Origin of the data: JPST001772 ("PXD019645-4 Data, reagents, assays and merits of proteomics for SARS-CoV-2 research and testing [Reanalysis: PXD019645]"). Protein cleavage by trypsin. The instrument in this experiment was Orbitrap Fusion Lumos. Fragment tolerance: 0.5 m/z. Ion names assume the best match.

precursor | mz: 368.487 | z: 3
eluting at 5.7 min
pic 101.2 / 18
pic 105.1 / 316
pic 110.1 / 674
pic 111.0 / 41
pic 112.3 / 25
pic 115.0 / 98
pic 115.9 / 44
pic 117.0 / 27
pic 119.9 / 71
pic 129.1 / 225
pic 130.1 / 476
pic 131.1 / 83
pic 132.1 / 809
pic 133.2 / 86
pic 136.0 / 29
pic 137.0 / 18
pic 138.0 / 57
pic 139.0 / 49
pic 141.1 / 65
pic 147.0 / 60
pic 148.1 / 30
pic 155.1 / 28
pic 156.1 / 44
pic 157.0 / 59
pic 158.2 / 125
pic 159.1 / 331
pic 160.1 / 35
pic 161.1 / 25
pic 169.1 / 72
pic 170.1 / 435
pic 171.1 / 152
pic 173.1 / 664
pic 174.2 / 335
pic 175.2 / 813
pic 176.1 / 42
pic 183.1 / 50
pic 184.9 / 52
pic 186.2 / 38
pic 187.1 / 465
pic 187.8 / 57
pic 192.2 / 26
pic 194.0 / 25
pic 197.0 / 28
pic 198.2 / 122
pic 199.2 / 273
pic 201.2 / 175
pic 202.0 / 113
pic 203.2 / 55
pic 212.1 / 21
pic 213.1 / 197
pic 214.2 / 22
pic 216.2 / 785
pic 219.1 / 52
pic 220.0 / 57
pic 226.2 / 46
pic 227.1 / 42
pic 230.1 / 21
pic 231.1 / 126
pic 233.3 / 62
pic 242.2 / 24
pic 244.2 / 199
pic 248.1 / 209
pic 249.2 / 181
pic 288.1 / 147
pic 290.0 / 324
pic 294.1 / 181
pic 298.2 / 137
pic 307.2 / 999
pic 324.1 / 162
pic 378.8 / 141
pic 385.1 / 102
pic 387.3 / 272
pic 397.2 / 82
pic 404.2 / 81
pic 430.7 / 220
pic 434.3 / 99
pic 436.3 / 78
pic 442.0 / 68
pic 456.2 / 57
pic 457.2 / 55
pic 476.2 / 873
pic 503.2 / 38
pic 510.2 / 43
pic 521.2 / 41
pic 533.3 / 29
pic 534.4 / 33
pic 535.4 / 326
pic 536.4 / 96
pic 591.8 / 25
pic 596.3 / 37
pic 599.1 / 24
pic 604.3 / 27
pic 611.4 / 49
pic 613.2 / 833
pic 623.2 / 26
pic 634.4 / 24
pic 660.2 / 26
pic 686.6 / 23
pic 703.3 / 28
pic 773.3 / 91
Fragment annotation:
immonium H: 110.1
y1-NH3: 158.2
immonium W: 159.1
y1: 175.2
a2: 216.2
b2: 244.2
y2: 290.0
y4^2: 307.2
y5^2: 387.3
y6^2: 430.7
y3: 476.2
y4: 613.2
y5: 773.3
Proposed peptides: {"GWSC(+57.02)HWDR": "almost certain, 99%"}
Modifications: carbamidomethylation on C4; Molecular formula: C48H62N16O13S; Intensity explained: 41%; Bonds covered: 6 of 7; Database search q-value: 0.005; Observed mass: 1102.439 Da